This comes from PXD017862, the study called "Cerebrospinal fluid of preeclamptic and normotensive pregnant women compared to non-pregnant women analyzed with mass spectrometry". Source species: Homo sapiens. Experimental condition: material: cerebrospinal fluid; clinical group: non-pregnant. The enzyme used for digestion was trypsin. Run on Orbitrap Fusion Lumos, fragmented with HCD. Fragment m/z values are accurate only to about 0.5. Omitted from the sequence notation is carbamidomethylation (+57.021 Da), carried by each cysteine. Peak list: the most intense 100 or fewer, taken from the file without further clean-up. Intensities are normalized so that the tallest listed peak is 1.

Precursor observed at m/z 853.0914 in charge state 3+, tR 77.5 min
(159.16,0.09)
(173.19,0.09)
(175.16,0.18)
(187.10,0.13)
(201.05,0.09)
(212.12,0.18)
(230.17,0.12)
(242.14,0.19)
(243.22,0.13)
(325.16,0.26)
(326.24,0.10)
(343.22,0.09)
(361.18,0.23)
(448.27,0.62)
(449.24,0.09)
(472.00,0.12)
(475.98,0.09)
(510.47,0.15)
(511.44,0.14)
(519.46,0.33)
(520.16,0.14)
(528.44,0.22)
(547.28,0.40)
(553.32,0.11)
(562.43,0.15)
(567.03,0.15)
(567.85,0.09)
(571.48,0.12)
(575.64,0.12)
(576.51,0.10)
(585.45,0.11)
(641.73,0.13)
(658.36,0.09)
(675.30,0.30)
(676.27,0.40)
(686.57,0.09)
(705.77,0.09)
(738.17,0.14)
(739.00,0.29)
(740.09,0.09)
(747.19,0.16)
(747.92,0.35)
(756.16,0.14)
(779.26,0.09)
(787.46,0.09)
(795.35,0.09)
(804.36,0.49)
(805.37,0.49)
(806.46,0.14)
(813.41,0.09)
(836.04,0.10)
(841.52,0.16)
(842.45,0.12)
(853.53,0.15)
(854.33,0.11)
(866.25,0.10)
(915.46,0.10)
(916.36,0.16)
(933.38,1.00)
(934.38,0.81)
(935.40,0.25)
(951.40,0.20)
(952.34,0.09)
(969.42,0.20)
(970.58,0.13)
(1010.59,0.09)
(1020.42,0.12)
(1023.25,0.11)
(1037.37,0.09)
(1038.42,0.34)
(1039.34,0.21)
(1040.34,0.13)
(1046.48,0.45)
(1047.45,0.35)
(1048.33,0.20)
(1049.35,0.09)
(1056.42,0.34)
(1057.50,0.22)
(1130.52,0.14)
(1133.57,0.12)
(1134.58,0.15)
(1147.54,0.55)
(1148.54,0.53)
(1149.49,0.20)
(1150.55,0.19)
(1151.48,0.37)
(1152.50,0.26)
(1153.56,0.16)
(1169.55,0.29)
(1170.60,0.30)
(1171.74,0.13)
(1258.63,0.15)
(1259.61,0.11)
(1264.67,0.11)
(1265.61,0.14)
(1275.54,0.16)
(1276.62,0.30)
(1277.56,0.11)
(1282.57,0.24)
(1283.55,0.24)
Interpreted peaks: y1 +R at 175.16, y3 +GE at 361.18, y4 +S at 448.27, y5 +V at 547.28, y6 +Q at 675.30, y7 +E at 804.36, y8 +E at 933.38, y9 +L at 1046.48, y10 +T at 1147.54, y11 +Q at 1275.54, b2 +Q[Deamidated]A at 201.05, b8 at 969.42, b9 +S at 1056.42, b10 +I at 1169.55, b10^2+ at 585.45, b11 +L at 1282.57, b11^2+ at 641.73, b12^2+ +Q at 705.77, y8-NH3 at 916.36, y10-NH3 at 1130.52, b6-H2O at 676.27, b8-H2O at 951.40, b9-H2O at 1038.42, b10-H2O at 1151.48, a7 or b14^2+ at 813.41, y4 13C at 449.24, b8 13C at 970.58, b9-H2O 13C at 1039.34, y9 13C at 1047.45, b9 13C at 1057.50, b11 13C at 1283.55
Match: Q[Deamidated]ALNEHFQSILQTLEEQVSGER
Assignment confidence: 0.85
Other candidates: QALNEHFQ[Deamidated]SILQTLEEQVSGER (0.10)
Localization is not certain.
Mods: deamidation on Q1; Elemental formula: C109H173N31O40; Mass error: +2.6 ppm; Backbone bonds with an ion: 14 of 21; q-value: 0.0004; Species: Homo sapiens; Neutral mass: 2556.252 Da